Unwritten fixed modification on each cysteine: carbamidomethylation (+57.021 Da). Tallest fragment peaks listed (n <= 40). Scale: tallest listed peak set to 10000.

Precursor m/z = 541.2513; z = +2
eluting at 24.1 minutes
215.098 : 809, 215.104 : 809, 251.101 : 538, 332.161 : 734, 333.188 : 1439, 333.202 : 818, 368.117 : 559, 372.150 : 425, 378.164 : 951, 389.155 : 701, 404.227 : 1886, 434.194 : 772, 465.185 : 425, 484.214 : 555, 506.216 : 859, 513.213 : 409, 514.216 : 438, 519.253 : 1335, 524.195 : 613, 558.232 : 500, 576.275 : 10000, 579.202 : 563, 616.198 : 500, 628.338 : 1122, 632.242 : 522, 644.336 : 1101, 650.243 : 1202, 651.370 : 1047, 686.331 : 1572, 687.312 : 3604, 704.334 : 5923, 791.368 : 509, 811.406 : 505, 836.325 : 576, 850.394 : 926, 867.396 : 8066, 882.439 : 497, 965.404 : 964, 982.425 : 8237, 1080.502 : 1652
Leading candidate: VDYQGDAWK (99%)
Calculated mass: 1080.4876 Da
Mass error: +0.4 ppm
Bond coverage: 7 of 8
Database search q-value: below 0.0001
Source protein: Conserved hypothetical membrane protein (CCNA_03363, A0A0H3CD27)
Residues: 62-70
Residues the ladder does not order: W8-K9
Peak labels: b2+ (215.104), y2+ (333.188), QGDA internal (372.150), b3+ (378.164), y3+ (404.227), b4+ (506.216), y4+ (519.253), y5+ (576.275), y6-H2O+ (686.331), y6-NH3+ (687.312), y6+ (704.334), y7+ (867.396), y8-NH3+ (965.404), y8+ (982.425)

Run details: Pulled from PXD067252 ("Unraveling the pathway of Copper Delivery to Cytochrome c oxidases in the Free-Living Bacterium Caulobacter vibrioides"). Taxon: Caulobacter vibrioides NA1000. Sample details: strain: NA1000; material: whole cells. Enzyme: trypsin. Instrument of acquisition: timsTOF Pro.